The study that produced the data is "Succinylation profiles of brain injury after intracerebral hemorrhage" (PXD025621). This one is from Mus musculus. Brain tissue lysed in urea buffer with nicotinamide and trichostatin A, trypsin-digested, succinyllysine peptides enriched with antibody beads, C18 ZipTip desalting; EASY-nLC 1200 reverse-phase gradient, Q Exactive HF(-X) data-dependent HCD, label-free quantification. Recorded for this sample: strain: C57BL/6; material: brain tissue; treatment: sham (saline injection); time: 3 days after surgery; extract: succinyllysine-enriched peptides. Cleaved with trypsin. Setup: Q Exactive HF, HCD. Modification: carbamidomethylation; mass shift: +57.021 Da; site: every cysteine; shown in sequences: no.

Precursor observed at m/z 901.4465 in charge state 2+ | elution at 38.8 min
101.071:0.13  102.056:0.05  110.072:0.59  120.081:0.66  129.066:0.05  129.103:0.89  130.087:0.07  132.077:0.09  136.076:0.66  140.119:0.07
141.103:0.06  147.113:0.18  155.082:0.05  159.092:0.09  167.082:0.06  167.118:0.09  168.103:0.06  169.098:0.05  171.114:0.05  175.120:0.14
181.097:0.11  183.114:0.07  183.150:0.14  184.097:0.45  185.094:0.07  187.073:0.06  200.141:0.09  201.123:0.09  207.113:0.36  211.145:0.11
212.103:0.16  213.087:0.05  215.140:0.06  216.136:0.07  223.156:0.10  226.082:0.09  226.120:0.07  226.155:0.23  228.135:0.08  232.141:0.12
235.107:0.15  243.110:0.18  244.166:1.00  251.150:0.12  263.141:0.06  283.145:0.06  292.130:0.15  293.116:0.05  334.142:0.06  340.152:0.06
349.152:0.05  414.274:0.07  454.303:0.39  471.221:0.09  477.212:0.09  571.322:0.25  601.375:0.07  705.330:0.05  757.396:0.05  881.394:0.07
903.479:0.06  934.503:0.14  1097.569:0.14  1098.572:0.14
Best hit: SFNQK[Succinyl]YGEFFPLPK (prob. 99%)
PTMs: succinylation on K5; Formula: C87H120N18O24; Monoisotopic mass: 1800.8723 Da; Precursor mass error: +3.4 ppm; Explained intensity: 55%; Protein match: Tryptophan--tRNA ligase, mitochondrial (Wars2, Q9CYK1); Taxon: Mus musculus
What each peak is: 101.071: Q immonium, 102.056: E immonium, 120.081: F immonium, 129.103: y1-H2O, 130.087: y1-NH3, 136.076: Y immonium, 147.113: y1, 207.113: a2, 226.155: y2-H2O, 235.107: b2, 244.166: y2, 334.142: internal GEF, 349.152: b3, 454.303: y4, 471.221: internal NQK[Succinyl], 477.212: b4, 601.375: y5, 705.330: b5, 934.503: y8, 1097.569: y9, 1098.572: y9+i